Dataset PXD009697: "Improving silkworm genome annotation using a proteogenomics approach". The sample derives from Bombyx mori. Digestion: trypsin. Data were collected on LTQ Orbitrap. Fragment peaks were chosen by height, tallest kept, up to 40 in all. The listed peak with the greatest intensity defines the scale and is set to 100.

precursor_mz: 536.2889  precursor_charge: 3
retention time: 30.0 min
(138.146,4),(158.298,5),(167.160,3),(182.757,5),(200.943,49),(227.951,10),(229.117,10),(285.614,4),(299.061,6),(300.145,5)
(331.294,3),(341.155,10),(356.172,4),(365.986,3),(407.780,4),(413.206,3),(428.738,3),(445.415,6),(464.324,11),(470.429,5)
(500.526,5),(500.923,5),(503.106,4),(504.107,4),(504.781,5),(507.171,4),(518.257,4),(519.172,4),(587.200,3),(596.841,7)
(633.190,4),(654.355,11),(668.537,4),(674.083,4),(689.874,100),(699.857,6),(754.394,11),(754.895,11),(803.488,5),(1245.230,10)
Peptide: VEADIAGHGQEVLIR
Conf.: 90%
Modifications: none | Molecular formula: C69H115N21O23 | Calculated monoisotopic mass: 1605.8475 Da | Mass error: -1.6 ppm | Explained intensity: 43% | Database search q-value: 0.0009 | Protein match: Myoglobin (MB, P68082) | Measured neutral mass: 1605.845 Da | Order not fixed by the main ion series: I5-A6, G7-R15
Annotated peaks:
(138.146,4) [?],(158.298,5) [?],(167.160,3) [?],(182.757,5) [?],(200.943,49) [?],(227.951,10) [?],(229.117,10) [b2],(285.614,4) [?],(299.061,6) [?],(300.145,5) [?]
(331.294,3) [?],(341.155,10) [?],(356.172,4) [?],(365.986,3) [?],(407.780,4) [?],(413.206,3) [?],(428.738,3) [?],(445.415,6) [?],(464.324,11) [?],(470.429,5) [?]
(500.526,5) [?],(500.923,5) [?],(503.106,4) [?],(504.107,4) [?],(504.781,5) [y9²⁺],(507.171,4) [?],(518.257,4) [?],(519.172,4) [?],(587.200,3) [?],(596.841,7) [y11²⁺]
(633.190,4) [?],(654.355,11) [y12²⁺],(668.537,4) [?],(674.083,4) [?],(689.874,100) [y13²⁺],(699.857,6) [?],(754.394,11) [y14²⁺],(754.895,11) [y14²⁺ isotope],(803.488,5) [?],(1245.230,10) [?]